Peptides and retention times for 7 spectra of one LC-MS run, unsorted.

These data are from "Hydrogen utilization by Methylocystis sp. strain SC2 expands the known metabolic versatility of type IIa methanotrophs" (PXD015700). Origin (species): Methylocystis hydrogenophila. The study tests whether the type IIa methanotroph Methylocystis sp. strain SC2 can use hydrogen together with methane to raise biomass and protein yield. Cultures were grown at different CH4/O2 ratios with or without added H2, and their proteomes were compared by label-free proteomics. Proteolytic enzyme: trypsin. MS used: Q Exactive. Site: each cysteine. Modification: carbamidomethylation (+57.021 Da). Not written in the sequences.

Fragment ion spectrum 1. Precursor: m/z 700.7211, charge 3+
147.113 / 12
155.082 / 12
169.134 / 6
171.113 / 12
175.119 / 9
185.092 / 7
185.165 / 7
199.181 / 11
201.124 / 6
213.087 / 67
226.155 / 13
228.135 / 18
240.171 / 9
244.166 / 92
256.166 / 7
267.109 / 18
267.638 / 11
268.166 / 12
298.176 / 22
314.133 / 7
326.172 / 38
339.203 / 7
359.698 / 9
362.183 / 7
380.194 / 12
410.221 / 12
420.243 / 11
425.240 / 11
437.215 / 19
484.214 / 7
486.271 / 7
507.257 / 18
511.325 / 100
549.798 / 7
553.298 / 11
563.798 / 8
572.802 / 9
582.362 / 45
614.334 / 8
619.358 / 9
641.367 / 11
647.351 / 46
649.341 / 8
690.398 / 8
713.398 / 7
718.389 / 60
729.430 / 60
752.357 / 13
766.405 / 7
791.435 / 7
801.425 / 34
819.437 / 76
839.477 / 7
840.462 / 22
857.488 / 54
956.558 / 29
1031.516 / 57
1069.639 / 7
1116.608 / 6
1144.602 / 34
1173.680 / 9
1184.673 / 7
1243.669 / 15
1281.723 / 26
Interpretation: HEIGPIATPDIVQFAPGLPK
Estimated confidence: firm
Labelled peaks:
m/z 147.113: y1
m/z 244.166: y2
m/z 511.325: y5
m/z 256.166: y5^2
m/z 582.362: y6
m/z 729.430: y7
m/z 857.488: y8
m/z 956.558: y9
m/z 1069.639: y10
m/z 1184.673: y11
m/z 1281.723: y12
m/z 641.367: y12^2
m/z 267.109: b2
m/z 380.194: b3
m/z 437.215: b4
m/z 267.638: b5^2
m/z 647.351: b6
m/z 718.389: b7
m/z 359.698: b7^2
m/z 819.437: b8
m/z 410.221: b8^2
m/z 1031.516: b10
m/z 1144.602: b11
m/z 572.802: b11^2
m/z 1243.669: b12
m/z 226.155: y2-H2O
m/z 840.462: y8-NH3
m/z 362.183: b3-H2O
m/z 801.425: b8-H2O
m/z 507.257: b10-H2O^2
m/z 563.798: b11-H2O^2
m/z 619.358: a6
m/z 690.398: a7
m/z 1116.608: a11
m/z 155.082: internal-GP
m/z 171.113: internal-IG
m/z 185.092: internal-PD-CO
m/z 213.087: internal-PD
m/z 228.135: internal-VQ
m/z 268.166: internal-IGP
m/z 314.133: internal-TPD
m/z 326.172: internal-PDI
m/z 339.203: internal-GPIA
m/z 425.240: internal-PDIV
m/z 553.298: internal-PDIVQ
tR = 94.4 min

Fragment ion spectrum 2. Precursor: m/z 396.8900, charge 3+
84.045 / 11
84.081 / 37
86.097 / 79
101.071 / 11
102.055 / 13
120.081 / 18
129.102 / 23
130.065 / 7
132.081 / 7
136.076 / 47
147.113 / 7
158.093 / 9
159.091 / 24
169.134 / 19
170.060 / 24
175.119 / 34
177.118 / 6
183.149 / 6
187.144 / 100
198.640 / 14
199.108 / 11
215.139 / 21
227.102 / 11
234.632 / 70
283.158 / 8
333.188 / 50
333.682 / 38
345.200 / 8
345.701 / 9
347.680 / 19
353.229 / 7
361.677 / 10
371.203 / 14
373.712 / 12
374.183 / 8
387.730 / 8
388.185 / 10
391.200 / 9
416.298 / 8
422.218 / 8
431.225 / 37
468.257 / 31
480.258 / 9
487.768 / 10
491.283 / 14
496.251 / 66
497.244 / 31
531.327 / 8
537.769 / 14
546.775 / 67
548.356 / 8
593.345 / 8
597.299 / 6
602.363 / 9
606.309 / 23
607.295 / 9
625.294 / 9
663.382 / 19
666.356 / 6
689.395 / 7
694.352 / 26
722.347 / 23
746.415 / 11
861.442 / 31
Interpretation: TLLDGSADLKR
Estimated confidence: firm
Labelled peaks:
m/z 175.119: y1
m/z 416.298: y3
m/z 531.327: y4
m/z 602.363: y5
m/z 689.395: y6
m/z 345.200: y6^2
m/z 746.415: y7
m/z 373.712: y7^2
m/z 861.442: y8
m/z 431.225: y8^2
m/z 487.768: y9^2
m/z 215.139: b2
m/z 158.093: y1-NH3
m/z 422.218: y8-H2O^2
m/z 187.144: a2
m/z 84.081: K-NH3 immonium
m/z 86.097: L/I immonium
tR = 38.0 min

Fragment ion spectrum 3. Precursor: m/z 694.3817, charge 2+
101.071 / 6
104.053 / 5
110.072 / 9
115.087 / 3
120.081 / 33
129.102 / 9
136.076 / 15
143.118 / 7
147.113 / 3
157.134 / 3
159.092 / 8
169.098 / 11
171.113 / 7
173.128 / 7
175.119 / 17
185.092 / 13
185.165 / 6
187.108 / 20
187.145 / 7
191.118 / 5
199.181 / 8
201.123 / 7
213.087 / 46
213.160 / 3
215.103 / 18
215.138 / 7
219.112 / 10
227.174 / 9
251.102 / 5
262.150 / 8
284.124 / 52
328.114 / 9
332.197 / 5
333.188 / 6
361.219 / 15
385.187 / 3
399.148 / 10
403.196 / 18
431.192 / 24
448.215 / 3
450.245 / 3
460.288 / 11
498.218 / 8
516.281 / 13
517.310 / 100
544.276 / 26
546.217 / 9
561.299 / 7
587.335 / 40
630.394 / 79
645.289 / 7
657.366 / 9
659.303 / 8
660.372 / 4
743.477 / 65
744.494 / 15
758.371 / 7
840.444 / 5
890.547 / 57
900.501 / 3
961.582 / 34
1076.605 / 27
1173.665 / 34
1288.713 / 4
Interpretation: VDPDAFLLGVVSR
Estimated confidence: firm
Labelled peaks:
m/z 175.119: y1
m/z 262.150: y2
m/z 361.219: y3
m/z 460.288: y4
m/z 517.310: y5
m/z 630.394: y6
m/z 743.477: y7
m/z 890.547: y8
m/z 961.582: y9
m/z 1076.605: y10
m/z 1173.665: y11
m/z 587.335: y11^2
m/z 215.103: b2
m/z 498.218: b5
m/z 645.289: b6
m/z 758.371: b7
m/z 187.108: a2
m/z 143.118: internal-LG-CO
m/z 171.113: internal-LG
m/z 185.092: internal-DP-CO
m/z 191.118: internal-AF-CO
m/z 199.181: internal-LL-CO
m/z 213.087: internal-DP
m/z 219.112: internal-AF
m/z 227.174: internal-LL
m/z 284.124: internal-PDA
m/z 328.114: internal-DPD
m/z 332.197: internal-AFL
m/z 399.148: internal-DPDA
m/z 431.192: internal-PDAF
m/z 544.276: internal-PDAFL
m/z 120.081: F immonium
tR = 99.7 min

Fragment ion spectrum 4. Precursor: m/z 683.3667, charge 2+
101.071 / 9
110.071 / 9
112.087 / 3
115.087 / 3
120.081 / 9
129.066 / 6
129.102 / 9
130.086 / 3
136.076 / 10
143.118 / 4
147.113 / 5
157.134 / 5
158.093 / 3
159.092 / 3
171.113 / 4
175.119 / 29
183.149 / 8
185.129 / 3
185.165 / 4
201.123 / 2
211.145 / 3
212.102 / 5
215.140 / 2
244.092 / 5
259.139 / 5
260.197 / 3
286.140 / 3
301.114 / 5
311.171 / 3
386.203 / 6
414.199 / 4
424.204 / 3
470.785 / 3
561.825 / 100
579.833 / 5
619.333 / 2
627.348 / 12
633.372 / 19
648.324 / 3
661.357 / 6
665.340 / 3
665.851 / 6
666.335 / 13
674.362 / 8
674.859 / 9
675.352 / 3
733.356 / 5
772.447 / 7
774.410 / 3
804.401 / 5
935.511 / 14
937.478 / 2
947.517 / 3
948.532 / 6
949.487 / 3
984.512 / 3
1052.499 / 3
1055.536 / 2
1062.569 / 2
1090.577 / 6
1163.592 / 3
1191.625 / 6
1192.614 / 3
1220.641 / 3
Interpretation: GADGLYRPFLTR
Estimated confidence: firm
Labelled peaks:
m/z 175.119: y1
m/z 633.372: y5
m/z 561.825: y9^2
m/z 619.333: y10^2
m/z 129.066: b2
m/z 244.092: b3
m/z 301.114: b4
m/z 414.199: b5
m/z 733.356: b7
m/z 1090.577: b10
m/z 1191.625: b11
m/z 158.093: y1-NH3
m/z 259.139: y2-NH3
m/z 772.447: y6-NH3
m/z 935.511: y7-NH3
m/z 1220.641: y10-NH3
m/z 101.071: a2
m/z 386.203: a5
m/z 1062.569: a10
m/z 674.362: precursor-H2O^2
m/z 674.859: precursor-NH3^2
m/z 143.118: internal-GL-CO
m/z 171.113: internal-GL
m/z 215.140: internal-LT
m/z 286.140: internal-DGL
m/z 112.087: R-NH3 immonium
m/z 120.081: F immonium
m/z 136.076: Y immonium
tR = 61.8 min

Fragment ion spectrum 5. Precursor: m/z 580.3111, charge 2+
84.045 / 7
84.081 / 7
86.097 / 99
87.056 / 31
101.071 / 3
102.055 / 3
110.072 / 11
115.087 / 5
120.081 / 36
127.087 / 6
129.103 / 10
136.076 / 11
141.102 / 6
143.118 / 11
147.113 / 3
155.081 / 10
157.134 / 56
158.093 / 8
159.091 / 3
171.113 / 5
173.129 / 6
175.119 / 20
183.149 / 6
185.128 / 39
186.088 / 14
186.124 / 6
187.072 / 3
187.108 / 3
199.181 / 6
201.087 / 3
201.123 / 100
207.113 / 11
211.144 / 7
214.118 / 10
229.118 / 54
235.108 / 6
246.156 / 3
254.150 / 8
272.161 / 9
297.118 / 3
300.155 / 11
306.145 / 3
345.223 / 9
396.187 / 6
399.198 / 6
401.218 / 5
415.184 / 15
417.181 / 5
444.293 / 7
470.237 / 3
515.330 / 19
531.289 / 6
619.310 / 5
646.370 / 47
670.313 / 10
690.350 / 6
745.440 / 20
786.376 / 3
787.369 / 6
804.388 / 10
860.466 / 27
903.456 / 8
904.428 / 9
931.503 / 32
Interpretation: DLADVMAVVAR
Estimated confidence: firm
Labelled peaks:
m/z 175.119: y1
m/z 246.156: y2
m/z 345.223: y3
m/z 444.293: y4
m/z 515.330: y5
m/z 646.370: y6
m/z 745.440: y7
m/z 860.466: y8
m/z 931.503: y9
m/z 229.118: b2
m/z 300.155: b3
m/z 415.184: b4
m/z 158.093: y1-NH3
m/z 201.123: a2
m/z 272.161: a3
m/z 143.118: internal-AV-CO
m/z 157.134: internal-LA-CO
m/z 171.113: internal-AV
m/z 185.128: internal-LA
m/z 187.072: internal-AD
m/z 417.181: internal-ADVM
m/z 86.097: L/I immonium
tR = 91.9 min

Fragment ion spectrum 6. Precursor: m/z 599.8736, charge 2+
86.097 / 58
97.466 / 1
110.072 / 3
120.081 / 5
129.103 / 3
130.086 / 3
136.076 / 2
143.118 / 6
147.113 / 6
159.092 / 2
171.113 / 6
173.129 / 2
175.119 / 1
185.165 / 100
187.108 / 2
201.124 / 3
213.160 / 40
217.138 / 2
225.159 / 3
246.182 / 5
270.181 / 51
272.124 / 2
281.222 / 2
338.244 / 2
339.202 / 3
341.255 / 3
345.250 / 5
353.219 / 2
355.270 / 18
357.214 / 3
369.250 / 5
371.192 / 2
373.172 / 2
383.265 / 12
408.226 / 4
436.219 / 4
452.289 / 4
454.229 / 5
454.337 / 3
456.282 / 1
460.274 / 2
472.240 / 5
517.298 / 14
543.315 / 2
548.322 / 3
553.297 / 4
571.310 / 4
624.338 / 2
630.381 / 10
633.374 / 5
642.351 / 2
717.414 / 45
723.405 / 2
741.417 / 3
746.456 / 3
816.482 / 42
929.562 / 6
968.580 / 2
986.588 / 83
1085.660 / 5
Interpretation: LVGLVSIGDVVK
Estimated confidence: firm
Labelled peaks:
m/z 147.113: y1
m/z 246.182: y2
m/z 345.250: y3
m/z 460.274: y4
m/z 517.298: y5
m/z 630.381: y6
m/z 717.414: y7
m/z 816.482: y8
m/z 929.562: y9
m/z 986.588: y10
m/z 1085.660: y11
m/z 213.160: b2
m/z 270.181: b3
m/z 383.265: b4
m/z 129.103: y1-H2O
m/z 130.086: y1-NH3
m/z 456.282: y9-H2O^2
m/z 968.580: y10-H2O
m/z 185.165: a2
m/z 355.270: a4
m/z 143.118: internal-GL-CO
m/z 171.113: internal-GL
m/z 173.129: internal-SI-CO
m/z 187.108: internal-VS
m/z 201.124: internal-SI
m/z 272.124: internal-GDV
m/z 357.214: internal-GLVS
m/z 369.250: internal-VGLV
m/z 371.192: internal-GDVV
m/z 373.172: internal-SIGD
m/z 86.097: L/I immonium
tR = 88.1 min

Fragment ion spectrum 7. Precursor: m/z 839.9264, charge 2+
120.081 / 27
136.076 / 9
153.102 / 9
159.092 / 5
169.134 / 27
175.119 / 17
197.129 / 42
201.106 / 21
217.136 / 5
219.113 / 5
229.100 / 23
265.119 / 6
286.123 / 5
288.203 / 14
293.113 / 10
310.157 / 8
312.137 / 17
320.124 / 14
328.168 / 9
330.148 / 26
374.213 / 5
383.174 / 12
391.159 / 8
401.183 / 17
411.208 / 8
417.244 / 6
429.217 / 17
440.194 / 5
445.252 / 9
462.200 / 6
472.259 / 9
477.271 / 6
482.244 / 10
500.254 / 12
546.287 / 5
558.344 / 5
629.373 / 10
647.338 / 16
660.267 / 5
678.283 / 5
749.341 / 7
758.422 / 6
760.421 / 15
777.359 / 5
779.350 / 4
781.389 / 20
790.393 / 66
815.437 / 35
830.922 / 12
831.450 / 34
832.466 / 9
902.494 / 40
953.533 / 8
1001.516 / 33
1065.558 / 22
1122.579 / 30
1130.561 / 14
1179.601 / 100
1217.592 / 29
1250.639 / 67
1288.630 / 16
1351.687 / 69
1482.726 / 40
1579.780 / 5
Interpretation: VPMTAGGYAALTEELR
Estimated confidence: firm
Labelled peaks:
m/z 175.119: y1
m/z 288.203: y2
m/z 417.244: y3
m/z 546.287: y4
m/z 647.338: y5
m/z 760.421: y6
m/z 831.450: y7
m/z 902.494: y8
m/z 1065.558: y9
m/z 1122.579: y10
m/z 1179.601: y11
m/z 1250.639: y12
m/z 1351.687: y13
m/z 1482.726: y14
m/z 1579.780: y15
m/z 790.393: y15^2
m/z 197.129: b2
m/z 328.168: b3
m/z 429.217: b4
m/z 500.254: b5
m/z 777.359: b8
m/z 781.389: y15-H2O^2
m/z 310.157: b3-H2O
m/z 411.208: b4-H2O
m/z 482.244: b5-H2O
m/z 169.134: a2
m/z 472.259: a5
m/z 830.922: precursor-H2O^2
m/z 201.106: internal-PM-CO
m/z 229.100: internal-PM
m/z 312.137: internal-PMT-H2O
m/z 330.148: internal-PMT
m/z 401.183: internal-PMTA
m/z 136.076: Y immonium
tR = 81.7 min